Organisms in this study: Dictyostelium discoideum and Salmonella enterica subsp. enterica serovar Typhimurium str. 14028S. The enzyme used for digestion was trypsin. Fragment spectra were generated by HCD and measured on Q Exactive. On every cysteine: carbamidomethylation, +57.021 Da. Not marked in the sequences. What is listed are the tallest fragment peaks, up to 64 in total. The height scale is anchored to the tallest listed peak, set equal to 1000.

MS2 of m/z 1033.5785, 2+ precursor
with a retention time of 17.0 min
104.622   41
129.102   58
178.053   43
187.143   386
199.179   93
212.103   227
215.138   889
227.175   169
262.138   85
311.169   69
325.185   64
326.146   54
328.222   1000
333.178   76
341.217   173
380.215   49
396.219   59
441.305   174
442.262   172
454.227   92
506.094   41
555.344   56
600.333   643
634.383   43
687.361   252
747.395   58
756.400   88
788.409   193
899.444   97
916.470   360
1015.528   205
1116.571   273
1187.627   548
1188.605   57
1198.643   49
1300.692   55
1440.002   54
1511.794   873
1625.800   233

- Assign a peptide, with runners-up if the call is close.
  TILINPNIATVQTSPGLADK - almost certain, 99%

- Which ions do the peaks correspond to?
  262.14: y_2
333.18: y_3
600.33: y_6
687.36: y_7
788.41: y_8
916.47: y_9
1015.53: y_10
1116.57: y_11
1187.63: y_12
1300.69: y_13
1511.79: y_15
756.40: y_15^2
215.14: b_2
328.22: b_3
441.31: b_4
555.34: b_5
129.10: y_1-H2O
899.44: y_9-NH3
747.40: y_15-H2O^2
634.38: b_6-H2O
187.14: a_2
199.18: internal-IL-CO
212.10: internal-NP
227.18: internal-IL
325.19: internal-INP
326.15: internal-NPN
341.22: internal-LIN
396.22: internal-PNIA
454.23: internal-PGLAD

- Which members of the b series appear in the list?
  b2, b3, b4 and b5.

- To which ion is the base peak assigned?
  m/z 328.222 is b_3: the first 3 residues (TIL), charge 1+.

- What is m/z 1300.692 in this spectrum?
  Peak m/z 1300.692 -> y_13: the last 13 residues (IATVQTSPGLADK), charge 1+.

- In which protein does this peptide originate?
  Multifunctional protein pyr1-3 (pyr1-3, P20054, Dictyostelium discoideum), residues 441 to 460.